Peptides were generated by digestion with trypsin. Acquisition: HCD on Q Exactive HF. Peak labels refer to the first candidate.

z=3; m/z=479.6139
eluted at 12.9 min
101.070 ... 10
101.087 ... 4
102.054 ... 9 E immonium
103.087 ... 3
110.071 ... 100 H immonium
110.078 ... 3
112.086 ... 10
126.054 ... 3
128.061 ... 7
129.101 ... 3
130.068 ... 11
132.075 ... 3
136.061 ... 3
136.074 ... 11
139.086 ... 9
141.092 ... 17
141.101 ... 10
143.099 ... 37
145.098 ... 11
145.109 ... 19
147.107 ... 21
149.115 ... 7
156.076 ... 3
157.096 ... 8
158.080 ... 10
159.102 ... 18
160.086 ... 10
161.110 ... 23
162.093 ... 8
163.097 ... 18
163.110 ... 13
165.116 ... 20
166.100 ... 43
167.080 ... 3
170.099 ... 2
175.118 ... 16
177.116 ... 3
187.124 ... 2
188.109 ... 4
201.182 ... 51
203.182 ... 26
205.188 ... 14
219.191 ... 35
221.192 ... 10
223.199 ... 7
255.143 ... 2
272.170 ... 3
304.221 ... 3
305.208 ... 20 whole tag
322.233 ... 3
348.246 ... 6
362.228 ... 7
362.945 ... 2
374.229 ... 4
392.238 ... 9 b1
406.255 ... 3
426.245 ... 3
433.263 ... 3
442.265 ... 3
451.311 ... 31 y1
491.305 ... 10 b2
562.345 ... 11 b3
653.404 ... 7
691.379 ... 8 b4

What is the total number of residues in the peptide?
8 residues in total.

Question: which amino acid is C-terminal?
Residue: lysine (K).

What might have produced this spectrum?
[iTRAQ8plex]-SVAEASHK[iTRAQ8plex]
Posterior probability: 0.95

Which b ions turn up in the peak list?
b1, b2, b3 and b4.

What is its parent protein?
26S proteasome non-ATPase regulatory subunit 11 (Rpn6, Q7KLV9), residues 289 to 296.

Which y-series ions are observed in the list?
y1.